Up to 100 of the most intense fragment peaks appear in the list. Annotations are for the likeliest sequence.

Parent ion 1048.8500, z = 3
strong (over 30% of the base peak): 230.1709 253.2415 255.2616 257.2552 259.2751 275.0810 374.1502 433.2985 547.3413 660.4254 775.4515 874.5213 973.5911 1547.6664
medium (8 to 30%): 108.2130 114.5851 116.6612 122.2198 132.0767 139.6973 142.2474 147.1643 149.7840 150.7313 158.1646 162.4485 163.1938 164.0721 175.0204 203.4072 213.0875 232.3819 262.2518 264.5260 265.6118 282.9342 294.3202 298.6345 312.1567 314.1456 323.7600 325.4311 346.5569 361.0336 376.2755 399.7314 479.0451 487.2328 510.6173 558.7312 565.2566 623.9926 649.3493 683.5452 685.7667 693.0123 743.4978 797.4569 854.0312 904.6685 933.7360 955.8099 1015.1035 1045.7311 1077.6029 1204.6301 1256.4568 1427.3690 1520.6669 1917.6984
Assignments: y6+ 874.5213 | y5+ 775.4515 | b2+ 275.0810 | y7+ 973.5911 | y4+ 660.4254 | y3+ 547.3413 | b3+ 374.1502 | cleaved tag 230.1709 | y2+ 433.2985 | b13+ 1547.6664 | b4+ 487.2328 | y1+ 376.2755 | NQA internal 314.1456 | PDV internal 312.1567
Top candidate: NC(+57.02)VIWGNHSSTQYPDVNQAVVDLNGK(+229.16), probability 0.90
Calculated monoisotopic mass: 3143.5297 Da; Explained intensity: 40%; Bond coverage: 11 of 25; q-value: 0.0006; Protein match: Malate dehydrogenase (MGAL_10B049307, Q3S892); Residues: 180-205; Organism: Mytilus galloprovincialis

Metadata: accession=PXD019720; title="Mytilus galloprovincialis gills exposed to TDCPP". The biological material was derived from Mytilus galloprovincialis. Sample conditions: run type: fraction series; material: gills; mixed conditions: control, solvent control (acetone) and TDCPP 10 µg/L at 7 and 28 days; extract: high pH reversed-phase peptide fraction; fraction: fraction 6. Cleaved with trypsin. Run on LTQ Orbitrap Elite.